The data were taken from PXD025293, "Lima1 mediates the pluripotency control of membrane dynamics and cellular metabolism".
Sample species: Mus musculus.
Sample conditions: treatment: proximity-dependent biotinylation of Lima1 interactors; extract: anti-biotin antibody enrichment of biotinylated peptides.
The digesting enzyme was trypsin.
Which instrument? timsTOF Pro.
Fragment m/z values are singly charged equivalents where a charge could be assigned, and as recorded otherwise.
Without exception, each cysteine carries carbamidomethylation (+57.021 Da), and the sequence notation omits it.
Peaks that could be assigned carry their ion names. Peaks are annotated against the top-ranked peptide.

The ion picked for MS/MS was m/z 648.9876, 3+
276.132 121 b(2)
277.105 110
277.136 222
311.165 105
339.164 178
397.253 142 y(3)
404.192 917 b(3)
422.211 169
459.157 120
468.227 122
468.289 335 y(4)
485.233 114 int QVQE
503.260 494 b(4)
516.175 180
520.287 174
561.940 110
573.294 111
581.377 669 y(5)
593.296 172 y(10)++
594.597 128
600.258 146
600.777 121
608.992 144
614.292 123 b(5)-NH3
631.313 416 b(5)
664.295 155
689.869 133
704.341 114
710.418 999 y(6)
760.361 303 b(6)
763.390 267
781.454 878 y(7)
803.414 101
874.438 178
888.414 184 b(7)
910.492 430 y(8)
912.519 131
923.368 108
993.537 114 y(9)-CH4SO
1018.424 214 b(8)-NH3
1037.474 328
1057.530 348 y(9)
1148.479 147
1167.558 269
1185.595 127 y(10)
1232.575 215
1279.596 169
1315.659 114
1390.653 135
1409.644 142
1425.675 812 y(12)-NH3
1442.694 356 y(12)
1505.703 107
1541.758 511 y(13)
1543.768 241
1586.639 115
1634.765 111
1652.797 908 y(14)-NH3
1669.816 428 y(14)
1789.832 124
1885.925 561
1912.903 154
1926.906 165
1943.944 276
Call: FQQVQEQM[+15.9949]EAEIAHLK (0.99)
Modifications: oxidation on M8; Calculated mass: 1943.9411 Da; Cleavages seen: 12 of 15; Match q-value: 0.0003; From protein: Kinectin (Ktn1, Q61595); Protein's organism: Mus musculus; Observed mass: 1943.941 Da